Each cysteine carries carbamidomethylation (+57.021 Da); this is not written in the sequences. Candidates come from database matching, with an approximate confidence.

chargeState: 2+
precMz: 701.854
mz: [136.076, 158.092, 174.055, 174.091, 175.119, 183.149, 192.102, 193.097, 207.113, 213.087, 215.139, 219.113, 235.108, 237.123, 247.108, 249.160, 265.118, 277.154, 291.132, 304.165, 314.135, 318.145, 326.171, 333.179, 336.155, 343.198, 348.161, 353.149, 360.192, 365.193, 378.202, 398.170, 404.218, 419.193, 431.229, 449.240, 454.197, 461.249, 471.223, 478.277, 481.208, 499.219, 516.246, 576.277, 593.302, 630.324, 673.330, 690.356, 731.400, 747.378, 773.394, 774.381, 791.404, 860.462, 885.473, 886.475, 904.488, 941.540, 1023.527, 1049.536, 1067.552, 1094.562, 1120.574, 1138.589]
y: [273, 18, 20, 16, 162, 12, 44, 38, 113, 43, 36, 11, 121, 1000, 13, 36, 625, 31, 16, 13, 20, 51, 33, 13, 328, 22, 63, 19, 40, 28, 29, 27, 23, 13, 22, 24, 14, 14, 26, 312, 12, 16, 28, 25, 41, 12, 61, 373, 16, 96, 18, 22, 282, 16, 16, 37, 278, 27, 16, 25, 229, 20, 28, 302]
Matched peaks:
a2 237.123
b2 265.118
y5 690.356
b3 336.155
y3 478.277
y9 1138.589
y6 791.404
y7 904.488
Imm-Y 136.076
y8 1067.552
y1 175.119
internal YA 235.108
internal YA-CO 207.113
y5-NH3 673.330
b3-H2O 318.145
internal PD 213.087
y4 593.302
internal YLT-H2O 360.192
y7-H2O 886.475
internal LT 215.139
internal YL-CO 249.160
internal PDL 326.171
internal YL 277.154
internal YLT 378.202
internal PDLW(kyn) 516.246
y9-H2O 1120.574
y2 365.193
internal YAY 398.170
a4 471.223
y8-H2O 1049.536
y4-NH3 576.277
internal AYLT 449.240
y6-NH3 774.381
internal TPD 314.135
y1-NH3 158.092
y6-H2O 773.394
b4 499.219
y3-NH3 461.249
b2-H2O 247.108
internal LW(kyn) 304.165
internal DLW(kyn) 419.193
b4-H2O 481.208
Leading candidate: TYAYLTPDLW(kyn)R
Confidence: 90%
Modifications: oxidation to kynurenine on W10
Theoretical neutral mass: 1401.6929 Da
Intensity explained: 90%
Cleavages seen: 9 of 10
Neutral mass: 1401.693 Da

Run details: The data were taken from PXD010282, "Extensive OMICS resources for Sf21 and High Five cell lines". The study covers Spodoptera frugiperda and Trichoplusia ni. Experimental condition: strain: Sf21; material: cells; extract: tryptic peptides, high pH reversed-phase prefractionated; method: MaxQuant Andromeda peak list, HCD FTMS. Proteolysis: trypsin. Multiply charged fragments may be listed at their singly charged m/z, since the data were charge-deconvoluted.